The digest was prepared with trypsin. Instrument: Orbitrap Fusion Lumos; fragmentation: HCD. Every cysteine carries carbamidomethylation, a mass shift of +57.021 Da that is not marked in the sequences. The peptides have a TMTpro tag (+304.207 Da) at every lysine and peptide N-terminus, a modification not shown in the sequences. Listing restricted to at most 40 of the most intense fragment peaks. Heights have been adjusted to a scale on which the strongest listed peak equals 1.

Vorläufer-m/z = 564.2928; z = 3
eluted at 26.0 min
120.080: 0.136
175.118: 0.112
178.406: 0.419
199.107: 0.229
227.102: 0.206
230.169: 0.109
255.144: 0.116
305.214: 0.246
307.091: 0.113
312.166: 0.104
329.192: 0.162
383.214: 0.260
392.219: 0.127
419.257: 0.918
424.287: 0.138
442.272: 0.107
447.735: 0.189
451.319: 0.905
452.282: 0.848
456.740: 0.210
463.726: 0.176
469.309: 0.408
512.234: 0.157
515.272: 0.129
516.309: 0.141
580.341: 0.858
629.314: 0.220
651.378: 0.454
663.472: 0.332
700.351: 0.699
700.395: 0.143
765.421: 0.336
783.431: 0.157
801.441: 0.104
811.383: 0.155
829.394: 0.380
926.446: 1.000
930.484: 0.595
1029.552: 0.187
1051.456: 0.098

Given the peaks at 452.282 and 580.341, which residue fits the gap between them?
A gap of 128.059 fits glutamine (Q), residue mass 128.059.

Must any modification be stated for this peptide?
No reportable modification.

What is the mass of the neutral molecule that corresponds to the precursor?
1689.857 Da, which is the difference m/z − 1.00728 multiplied by 3.

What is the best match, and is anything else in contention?
FQANPEANWGPR, 99%

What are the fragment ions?
175.118 (y1), 329.192 (y3), 515.272 (y4), 629.314 (y5), 700.351 (y6), 829.394 (y7), 926.446 (y8), 463.726 (y8++), 452.282 (b1), 580.341 (b2), 651.378 (b3), 765.421 (b4), 255.144 (y2-NH3), 312.166 (y3-NH3), 811.383 (y7-H2O), 512.234 (y9-NH3++), 424.287 (a1), 199.107 (internal-PE-CO), 227.102 (internal-PE), 120.080 (F immonium), 305.214 (intact tag)

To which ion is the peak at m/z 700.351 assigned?
That's y6 at m/z 700.351, in other words the last 6 residues (ANWGPR), charge 1+.

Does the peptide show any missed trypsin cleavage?
No missed cleavages.

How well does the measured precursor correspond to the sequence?
From the calculated m/z, 564.2922, an error of +1.1 ppm follows.